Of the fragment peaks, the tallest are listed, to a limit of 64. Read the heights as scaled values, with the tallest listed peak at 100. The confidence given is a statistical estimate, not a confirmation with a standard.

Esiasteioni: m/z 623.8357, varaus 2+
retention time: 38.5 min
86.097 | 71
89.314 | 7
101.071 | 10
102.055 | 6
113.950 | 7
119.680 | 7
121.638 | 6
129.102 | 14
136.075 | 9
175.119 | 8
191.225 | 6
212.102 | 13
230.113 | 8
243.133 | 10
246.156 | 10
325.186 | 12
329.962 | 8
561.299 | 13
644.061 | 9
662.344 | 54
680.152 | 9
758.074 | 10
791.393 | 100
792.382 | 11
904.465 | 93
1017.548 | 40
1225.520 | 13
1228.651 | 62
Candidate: QTLIETSVEAR
Certainty: 99%
Modified residues: none
Precursor error: +0.3 ppm
Explained intensity: 71%
Source protein: Small ribosomal subunit protein eS1 (GSPATT00017048001, A0DI10)
Protein positions: 117-127
Organism: Paramecium tetraurelia
Order not fixed by the main ion series: Q1-T2, S7-E9
Labelled peaks: y_7 791.393; y_8 904.465; immonium L/I 86.097; y_6 662.344; y_9 1017.548; y_5 561.299; b_2-H2O 212.102; b_3-H2O 325.186; a_1 101.071; y_2 246.156; internal IE 243.133; b_2 230.113; y_1 175.119; immonium E 102.055

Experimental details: Origin (species): Paramecium tetraurelia. Proximity-labelled proteins separated in gel; plugs destained, reduced (DTT), alkylated (IAA), trypsin digested, ZipTip desalted; nano-LC C18 98-min gradient on Q Exactive Plus, positive mode, Top20 HCD DDA. Protease: trypsin.